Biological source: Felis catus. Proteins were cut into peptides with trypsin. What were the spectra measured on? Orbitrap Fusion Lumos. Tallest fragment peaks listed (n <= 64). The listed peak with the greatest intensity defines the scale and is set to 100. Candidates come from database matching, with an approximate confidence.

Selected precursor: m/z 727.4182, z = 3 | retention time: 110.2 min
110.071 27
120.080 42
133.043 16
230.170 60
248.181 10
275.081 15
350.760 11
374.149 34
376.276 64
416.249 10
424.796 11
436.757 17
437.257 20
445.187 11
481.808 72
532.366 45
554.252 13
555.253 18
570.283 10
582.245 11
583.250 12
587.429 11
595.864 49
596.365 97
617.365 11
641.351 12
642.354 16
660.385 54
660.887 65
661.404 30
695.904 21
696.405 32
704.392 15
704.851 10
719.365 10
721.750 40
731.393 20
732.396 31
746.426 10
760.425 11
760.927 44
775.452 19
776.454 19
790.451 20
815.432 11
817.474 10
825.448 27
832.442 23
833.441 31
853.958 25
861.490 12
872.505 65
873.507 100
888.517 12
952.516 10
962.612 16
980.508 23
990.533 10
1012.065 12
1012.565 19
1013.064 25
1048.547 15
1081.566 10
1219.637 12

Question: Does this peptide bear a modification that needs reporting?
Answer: Yes. Modification entry: a TMT 6/10/11-plex tag on the N-terminus, a TMT 6/10/11-plex tag on K1 and a TMT 6/10/11-plex tag on K13.

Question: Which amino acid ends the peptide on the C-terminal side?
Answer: Lysine, i.e. K.

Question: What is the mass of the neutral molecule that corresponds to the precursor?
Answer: 2179.233 Da. Working: subtract the proton mass 1.00728 from the m/z, then multiply by 3.

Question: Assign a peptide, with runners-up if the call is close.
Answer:
* (+229.16)-K(+229.16)IFDIDEAEEGVK(+229.16) | near certain

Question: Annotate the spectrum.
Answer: immonium F = 120.08, intact tag = 230.17, b2^2+ = 350.76, y1 = 376.28, b4^2+ = 481.81, y3 = 532.37, b1 = 587.43, b6^2+ = 595.86, b7^2+ = 660.39, b7^2+ isotope = 660.89, y4 = 661.40, b8^2+ = 695.90, b8^2+ isotope = 696.41, p-NH3^3+ = 721.75, b9^2+ = 760.43, y5 = 790.45, y6 = 861.49, b4 = 962.61, y7 = 990.53

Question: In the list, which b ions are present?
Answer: b1, b2, b4, b6, b7, b8 and b9.

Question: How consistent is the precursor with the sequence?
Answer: The deviation from the calculated m/z of 727.4188 is -0.8 ppm.